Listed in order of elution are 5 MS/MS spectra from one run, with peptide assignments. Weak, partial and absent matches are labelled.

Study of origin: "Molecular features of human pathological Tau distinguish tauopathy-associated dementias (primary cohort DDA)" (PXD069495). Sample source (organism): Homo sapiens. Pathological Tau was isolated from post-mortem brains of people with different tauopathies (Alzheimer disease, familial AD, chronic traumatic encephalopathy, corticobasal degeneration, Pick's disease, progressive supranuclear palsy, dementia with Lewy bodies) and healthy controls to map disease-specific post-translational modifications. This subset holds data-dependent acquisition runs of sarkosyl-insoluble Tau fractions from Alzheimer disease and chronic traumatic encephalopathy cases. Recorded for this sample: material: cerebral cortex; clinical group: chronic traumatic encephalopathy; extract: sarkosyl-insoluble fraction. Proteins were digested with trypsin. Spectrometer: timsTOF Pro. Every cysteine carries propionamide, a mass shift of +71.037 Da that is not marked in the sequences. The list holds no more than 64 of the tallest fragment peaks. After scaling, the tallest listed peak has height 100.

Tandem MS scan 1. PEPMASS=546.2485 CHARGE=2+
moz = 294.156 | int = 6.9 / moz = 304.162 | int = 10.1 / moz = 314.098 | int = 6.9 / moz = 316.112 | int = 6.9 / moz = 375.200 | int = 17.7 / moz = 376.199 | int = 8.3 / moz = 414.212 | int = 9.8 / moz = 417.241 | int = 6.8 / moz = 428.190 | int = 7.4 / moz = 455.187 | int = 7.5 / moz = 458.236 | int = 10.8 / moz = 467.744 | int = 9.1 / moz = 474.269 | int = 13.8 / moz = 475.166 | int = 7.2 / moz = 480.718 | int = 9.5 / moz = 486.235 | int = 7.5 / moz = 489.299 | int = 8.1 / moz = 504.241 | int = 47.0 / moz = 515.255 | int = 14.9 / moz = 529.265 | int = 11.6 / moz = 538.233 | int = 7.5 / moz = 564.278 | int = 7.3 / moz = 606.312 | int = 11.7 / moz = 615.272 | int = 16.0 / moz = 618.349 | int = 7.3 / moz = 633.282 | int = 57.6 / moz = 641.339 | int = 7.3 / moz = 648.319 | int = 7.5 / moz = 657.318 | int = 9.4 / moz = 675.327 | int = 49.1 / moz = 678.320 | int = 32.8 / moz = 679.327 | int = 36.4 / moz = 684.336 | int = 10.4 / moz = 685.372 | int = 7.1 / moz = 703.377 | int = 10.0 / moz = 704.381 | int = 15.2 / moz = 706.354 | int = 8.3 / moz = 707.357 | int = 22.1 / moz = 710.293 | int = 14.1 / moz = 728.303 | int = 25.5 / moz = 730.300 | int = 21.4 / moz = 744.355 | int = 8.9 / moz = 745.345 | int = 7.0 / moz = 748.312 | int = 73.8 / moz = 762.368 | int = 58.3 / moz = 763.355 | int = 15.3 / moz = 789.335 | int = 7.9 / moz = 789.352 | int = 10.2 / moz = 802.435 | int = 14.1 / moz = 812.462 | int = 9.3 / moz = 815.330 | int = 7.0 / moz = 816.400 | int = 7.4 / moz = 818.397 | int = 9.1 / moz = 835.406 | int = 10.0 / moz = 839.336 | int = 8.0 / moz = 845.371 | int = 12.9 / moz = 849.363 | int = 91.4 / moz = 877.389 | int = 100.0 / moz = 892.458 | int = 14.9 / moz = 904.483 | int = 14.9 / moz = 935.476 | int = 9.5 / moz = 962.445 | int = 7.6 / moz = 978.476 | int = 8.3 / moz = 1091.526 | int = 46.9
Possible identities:
  ELTDEEAER - 0.99
Intensity explained: 31%; Backbone bonds with an ion: 7 of 8; Species: Homo sapiens; Residues the ladder does not order: E8-R9
Ion assignments:
moz = 294.156 | int = 6.9 | ion = none / moz = 304.162 | int = 10.1 | ion = y2 / moz = 314.098 | int = 6.9 | ion = none / moz = 316.112 | int = 6.9 | ion = none / moz = 375.200 | int = 17.7 | ion = y3 / moz = 376.199 | int = 8.3 | ion = none / moz = 414.212 | int = 9.8 | ion = none / moz = 417.241 | int = 6.8 | ion = none / moz = 428.190 | int = 7.4 | ion = none / moz = 455.187 | int = 7.5 | ion = none / moz = 458.236 | int = 10.8 | ion = none / moz = 467.744 | int = 9.1 | ion = none / moz = 474.269 | int = 13.8 | ion = none / moz = 475.166 | int = 7.2 | ion = int. TDEE / moz = 480.718 | int = 9.5 | ion = none / moz = 486.235 | int = 7.5 | ion = y4-18 / moz = 489.299 | int = 8.1 | ion = none / moz = 504.241 | int = 47.0 | ion = y4 / moz = 515.255 | int = 14.9 | ion = none / moz = 529.265 | int = 11.6 | ion = none / moz = 538.233 | int = 7.5 | ion = none / moz = 564.278 | int = 7.3 | ion = none / moz = 606.312 | int = 11.7 | ion = none / moz = 615.272 | int = 16.0 | ion = y5-18 / moz = 618.349 | int = 7.3 | ion = none / moz = 633.282 | int = 57.6 | ion = y5 / moz = 641.339 | int = 7.3 | ion = none / moz = 648.319 | int = 7.5 | ion = none / moz = 657.318 | int = 9.4 | ion = none / moz = 675.327 | int = 49.1 | ion = none / moz = 678.320 | int = 32.8 | ion = none / moz = 679.327 | int = 36.4 | ion = none / moz = 684.336 | int = 10.4 | ion = none / moz = 685.372 | int = 7.1 | ion = none / moz = 703.377 | int = 10.0 | ion = none / moz = 704.381 | int = 15.2 | ion = none / moz = 706.354 | int = 8.3 | ion = none / moz = 707.357 | int = 22.1 | ion = none / moz = 710.293 | int = 14.1 | ion = none / moz = 728.303 | int = 25.5 | ion = none / moz = 730.300 | int = 21.4 | ion = y6-18 / moz = 744.355 | int = 8.9 | ion = none / moz = 745.345 | int = 7.0 | ion = none / moz = 748.312 | int = 73.8 | ion = y6 / moz = 762.368 | int = 58.3 | ion = none / moz = 763.355 | int = 15.3 | ion = none / moz = 789.335 | int = 7.9 | ion = none / moz = 789.352 | int = 10.2 | ion = none / moz = 802.435 | int = 14.1 | ion = none / moz = 812.462 | int = 9.3 | ion = none / moz = 815.330 | int = 7.0 | ion = none / moz = 816.400 | int = 7.4 | ion = none / moz = 818.397 | int = 9.1 | ion = none / moz = 835.406 | int = 10.0 | ion = none / moz = 839.336 | int = 8.0 | ion = none / moz = 845.371 | int = 12.9 | ion = none / moz = 849.363 | int = 91.4 | ion = y7 / moz = 877.389 | int = 100.0 | ion = none / moz = 892.458 | int = 14.9 | ion = none / moz = 904.483 | int = 14.9 | ion = none / moz = 935.476 | int = 9.5 | ion = none / moz = 962.445 | int = 7.6 | ion = y8 / moz = 978.476 | int = 8.3 | ion = none / moz = 1091.526 | int = 46.9 | ion = none

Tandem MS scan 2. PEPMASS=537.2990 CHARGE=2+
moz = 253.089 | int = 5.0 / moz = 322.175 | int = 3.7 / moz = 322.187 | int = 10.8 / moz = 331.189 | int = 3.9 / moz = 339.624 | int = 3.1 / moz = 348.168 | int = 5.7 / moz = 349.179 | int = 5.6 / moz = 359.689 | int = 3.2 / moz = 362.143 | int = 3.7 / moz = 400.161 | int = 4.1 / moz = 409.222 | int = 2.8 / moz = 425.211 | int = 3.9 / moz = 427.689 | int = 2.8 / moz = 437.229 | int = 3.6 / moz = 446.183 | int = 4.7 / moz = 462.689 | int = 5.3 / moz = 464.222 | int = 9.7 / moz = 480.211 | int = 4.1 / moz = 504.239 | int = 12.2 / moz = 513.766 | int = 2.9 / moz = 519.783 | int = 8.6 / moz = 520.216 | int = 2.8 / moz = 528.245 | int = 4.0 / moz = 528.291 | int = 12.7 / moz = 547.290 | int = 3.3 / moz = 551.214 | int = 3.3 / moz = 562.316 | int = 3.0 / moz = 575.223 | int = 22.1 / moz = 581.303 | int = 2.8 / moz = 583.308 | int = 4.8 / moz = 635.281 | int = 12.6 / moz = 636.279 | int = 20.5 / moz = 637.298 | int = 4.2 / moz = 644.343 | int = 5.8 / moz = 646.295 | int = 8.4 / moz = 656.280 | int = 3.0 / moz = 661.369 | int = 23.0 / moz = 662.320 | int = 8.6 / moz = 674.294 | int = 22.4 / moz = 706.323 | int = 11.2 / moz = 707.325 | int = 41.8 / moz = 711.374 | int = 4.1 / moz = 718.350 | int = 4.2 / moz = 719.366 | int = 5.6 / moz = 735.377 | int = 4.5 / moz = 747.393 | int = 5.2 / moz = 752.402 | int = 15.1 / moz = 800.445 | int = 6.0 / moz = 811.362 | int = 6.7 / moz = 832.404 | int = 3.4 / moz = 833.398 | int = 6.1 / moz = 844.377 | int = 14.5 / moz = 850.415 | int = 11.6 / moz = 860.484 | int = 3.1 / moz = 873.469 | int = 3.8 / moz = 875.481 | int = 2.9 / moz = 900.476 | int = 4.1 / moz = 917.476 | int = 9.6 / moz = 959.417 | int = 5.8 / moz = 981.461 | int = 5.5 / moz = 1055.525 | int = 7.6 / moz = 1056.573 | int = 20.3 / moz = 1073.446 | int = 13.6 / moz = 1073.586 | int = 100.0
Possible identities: no reliable match

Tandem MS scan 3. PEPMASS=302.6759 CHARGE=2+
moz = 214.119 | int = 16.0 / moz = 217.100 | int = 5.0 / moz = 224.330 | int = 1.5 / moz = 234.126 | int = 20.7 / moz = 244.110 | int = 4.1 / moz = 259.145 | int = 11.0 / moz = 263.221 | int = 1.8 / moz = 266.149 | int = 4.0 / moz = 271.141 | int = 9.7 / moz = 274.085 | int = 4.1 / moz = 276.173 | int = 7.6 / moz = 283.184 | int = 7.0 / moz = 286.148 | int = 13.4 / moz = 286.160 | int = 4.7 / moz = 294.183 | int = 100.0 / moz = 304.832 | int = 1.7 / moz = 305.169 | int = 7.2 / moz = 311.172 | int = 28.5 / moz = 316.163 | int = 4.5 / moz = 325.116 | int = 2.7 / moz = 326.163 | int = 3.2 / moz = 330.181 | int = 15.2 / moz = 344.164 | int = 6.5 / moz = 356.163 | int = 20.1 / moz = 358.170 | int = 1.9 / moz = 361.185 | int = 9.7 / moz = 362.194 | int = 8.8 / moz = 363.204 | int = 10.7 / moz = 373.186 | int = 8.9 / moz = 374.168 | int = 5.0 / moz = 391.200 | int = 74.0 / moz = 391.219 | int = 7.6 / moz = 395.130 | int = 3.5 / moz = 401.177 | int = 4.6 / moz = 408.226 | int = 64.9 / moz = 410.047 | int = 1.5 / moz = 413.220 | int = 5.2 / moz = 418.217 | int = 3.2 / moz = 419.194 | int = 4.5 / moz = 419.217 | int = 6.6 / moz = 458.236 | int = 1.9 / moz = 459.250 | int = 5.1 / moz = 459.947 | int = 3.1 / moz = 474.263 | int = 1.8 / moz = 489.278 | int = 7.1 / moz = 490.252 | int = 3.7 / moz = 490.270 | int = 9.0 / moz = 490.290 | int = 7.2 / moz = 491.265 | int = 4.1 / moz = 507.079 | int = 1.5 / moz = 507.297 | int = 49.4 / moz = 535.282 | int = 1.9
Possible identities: no confident match

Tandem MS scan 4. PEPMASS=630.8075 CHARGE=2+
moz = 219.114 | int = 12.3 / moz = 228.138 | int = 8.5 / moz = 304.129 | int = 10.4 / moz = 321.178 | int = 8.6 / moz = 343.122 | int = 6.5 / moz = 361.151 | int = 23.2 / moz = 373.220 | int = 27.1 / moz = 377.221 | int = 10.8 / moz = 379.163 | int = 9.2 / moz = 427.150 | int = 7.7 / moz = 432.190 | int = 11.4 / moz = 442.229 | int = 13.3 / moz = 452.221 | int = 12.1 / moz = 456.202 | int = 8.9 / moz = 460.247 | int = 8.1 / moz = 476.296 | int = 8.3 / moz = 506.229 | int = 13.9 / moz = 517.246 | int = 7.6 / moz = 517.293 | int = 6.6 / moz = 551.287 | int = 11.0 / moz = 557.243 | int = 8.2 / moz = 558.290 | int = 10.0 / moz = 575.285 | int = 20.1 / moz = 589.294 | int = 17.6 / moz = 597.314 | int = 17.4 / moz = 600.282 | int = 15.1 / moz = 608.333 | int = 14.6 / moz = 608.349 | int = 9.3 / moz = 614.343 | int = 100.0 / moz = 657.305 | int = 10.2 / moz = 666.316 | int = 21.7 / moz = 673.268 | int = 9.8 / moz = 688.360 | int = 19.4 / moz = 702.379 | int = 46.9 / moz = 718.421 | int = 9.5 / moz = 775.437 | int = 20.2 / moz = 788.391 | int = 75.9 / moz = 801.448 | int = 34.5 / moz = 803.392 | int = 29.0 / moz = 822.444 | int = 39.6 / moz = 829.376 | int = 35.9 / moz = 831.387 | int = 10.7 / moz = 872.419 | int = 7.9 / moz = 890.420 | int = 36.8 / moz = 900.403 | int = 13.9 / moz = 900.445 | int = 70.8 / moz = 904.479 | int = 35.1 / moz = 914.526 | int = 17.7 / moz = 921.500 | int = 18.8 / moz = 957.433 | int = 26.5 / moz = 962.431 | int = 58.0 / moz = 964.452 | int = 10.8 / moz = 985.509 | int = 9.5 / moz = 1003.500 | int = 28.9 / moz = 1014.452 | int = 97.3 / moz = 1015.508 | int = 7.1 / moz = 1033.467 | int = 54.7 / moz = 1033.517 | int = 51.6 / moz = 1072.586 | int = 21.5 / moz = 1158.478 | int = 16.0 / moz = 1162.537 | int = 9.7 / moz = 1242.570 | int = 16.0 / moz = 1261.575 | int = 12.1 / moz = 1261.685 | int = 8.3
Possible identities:
  EQISDIDDAVR - 0.90
Intensity explained: 11%; Backbone bonds with an ion: 6 of 10; Species: Homo sapiens; Residues the ladder does not order: E1-Q2, D8-R11
Ion assignments:
moz = 219.114 | int = 12.3 | ion = none / moz = 228.138 | int = 8.5 | ion = none / moz = 304.129 | int = 10.4 | ion = none / moz = 321.178 | int = 8.6 | ion = none / moz = 343.122 | int = 6.5 | ion = none / moz = 361.151 | int = 23.2 | ion = none / moz = 373.220 | int = 27.1 | ion = none / moz = 377.221 | int = 10.8 | ion = none / moz = 379.163 | int = 9.2 | ion = none / moz = 427.150 | int = 7.7 | ion = none / moz = 432.190 | int = 11.4 | ion = none / moz = 442.229 | int = 13.3 | ion = none / moz = 452.221 | int = 12.1 | ion = none / moz = 456.202 | int = 8.9 | ion = none / moz = 460.247 | int = 8.1 | ion = y4 / moz = 476.296 | int = 8.3 | ion = none / moz = 506.229 | int = 13.9 | ion = none / moz = 517.246 | int = 7.6 | ion = none / moz = 517.293 | int = 6.6 | ion = none / moz = 551.287 | int = 11.0 | ion = none / moz = 557.243 | int = 8.2 | ion = none / moz = 558.290 | int = 10.0 | ion = none / moz = 575.285 | int = 20.1 | ion = y5 / moz = 589.294 | int = 17.6 | ion = none / moz = 597.314 | int = 17.4 | ion = none / moz = 600.282 | int = 15.1 | ion = none / moz = 608.333 | int = 14.6 | ion = none / moz = 608.349 | int = 9.3 | ion = none / moz = 614.343 | int = 100.0 | ion = none / moz = 657.305 | int = 10.2 | ion = none / moz = 666.316 | int = 21.7 | ion = none / moz = 673.268 | int = 9.8 | ion = none / moz = 688.360 | int = 19.4 | ion = y6 / moz = 702.379 | int = 46.9 | ion = none / moz = 718.421 | int = 9.5 | ion = none / moz = 775.437 | int = 20.2 | ion = none / moz = 788.391 | int = 75.9 | ion = none / moz = 801.448 | int = 34.5 | ion = none / moz = 803.392 | int = 29.0 | ion = y7 / moz = 822.444 | int = 39.6 | ion = none / moz = 829.376 | int = 35.9 | ion = none / moz = 831.387 | int = 10.7 | ion = none / moz = 872.419 | int = 7.9 | ion = y8-18 / moz = 890.420 | int = 36.8 | ion = y8 / moz = 900.403 | int = 13.9 | ion = none / moz = 900.445 | int = 70.8 | ion = none / moz = 904.479 | int = 35.1 | ion = none / moz = 914.526 | int = 17.7 | ion = none / moz = 921.500 | int = 18.8 | ion = none / moz = 957.433 | int = 26.5 | ion = none / moz = 962.431 | int = 58.0 | ion = none / moz = 964.452 | int = 10.8 | ion = none / moz = 985.509 | int = 9.5 | ion = y9-18 / moz = 1003.500 | int = 28.9 | ion = y9 / moz = 1014.452 | int = 97.3 | ion = none / moz = 1015.508 | int = 7.1 | ion = none / moz = 1033.467 | int = 54.7 | ion = none / moz = 1033.517 | int = 51.6 | ion = none / moz = 1072.586 | int = 21.5 | ion = none / moz = 1158.478 | int = 16.0 | ion = none / moz = 1162.537 | int = 9.7 | ion = none / moz = 1242.570 | int = 16.0 | ion = none / moz = 1261.575 | int = 12.1 | ion = none / moz = 1261.685 | int = 8.3 | ion = none
Likely co-fragmented peptide: VEEEGEIVMVK (2+, m/z 631.33): y3 377.221, b6 673.268, y7 775.437, y8 904.479, y9 1033.517

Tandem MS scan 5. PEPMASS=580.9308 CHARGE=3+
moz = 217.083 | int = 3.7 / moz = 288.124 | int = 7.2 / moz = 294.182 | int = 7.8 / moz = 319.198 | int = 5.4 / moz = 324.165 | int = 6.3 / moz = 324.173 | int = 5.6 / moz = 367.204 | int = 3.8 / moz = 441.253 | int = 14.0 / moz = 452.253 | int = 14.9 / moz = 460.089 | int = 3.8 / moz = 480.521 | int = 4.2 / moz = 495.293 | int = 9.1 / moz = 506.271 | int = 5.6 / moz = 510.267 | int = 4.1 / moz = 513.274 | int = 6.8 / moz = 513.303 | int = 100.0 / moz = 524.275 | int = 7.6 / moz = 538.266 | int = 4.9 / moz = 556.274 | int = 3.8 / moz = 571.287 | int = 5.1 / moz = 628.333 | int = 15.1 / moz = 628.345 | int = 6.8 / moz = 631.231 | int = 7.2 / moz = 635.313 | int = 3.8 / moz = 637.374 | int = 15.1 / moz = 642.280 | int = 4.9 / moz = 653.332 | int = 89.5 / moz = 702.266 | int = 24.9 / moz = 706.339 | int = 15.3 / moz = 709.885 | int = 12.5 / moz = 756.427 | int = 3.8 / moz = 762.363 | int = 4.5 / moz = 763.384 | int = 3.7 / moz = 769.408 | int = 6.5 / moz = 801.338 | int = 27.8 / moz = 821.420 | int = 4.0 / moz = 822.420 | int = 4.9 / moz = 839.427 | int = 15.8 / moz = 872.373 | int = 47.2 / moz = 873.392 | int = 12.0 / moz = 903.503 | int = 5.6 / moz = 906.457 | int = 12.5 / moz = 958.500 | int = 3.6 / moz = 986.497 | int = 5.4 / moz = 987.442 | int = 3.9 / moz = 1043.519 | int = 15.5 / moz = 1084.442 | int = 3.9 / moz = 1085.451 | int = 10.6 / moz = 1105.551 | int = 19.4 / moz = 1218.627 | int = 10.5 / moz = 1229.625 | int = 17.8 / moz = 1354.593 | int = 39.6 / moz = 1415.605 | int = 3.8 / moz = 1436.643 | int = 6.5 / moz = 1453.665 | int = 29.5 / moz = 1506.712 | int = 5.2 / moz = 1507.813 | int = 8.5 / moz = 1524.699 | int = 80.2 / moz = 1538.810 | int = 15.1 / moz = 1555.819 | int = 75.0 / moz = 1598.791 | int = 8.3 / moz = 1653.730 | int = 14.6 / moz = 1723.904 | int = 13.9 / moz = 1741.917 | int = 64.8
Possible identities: no peptide assigned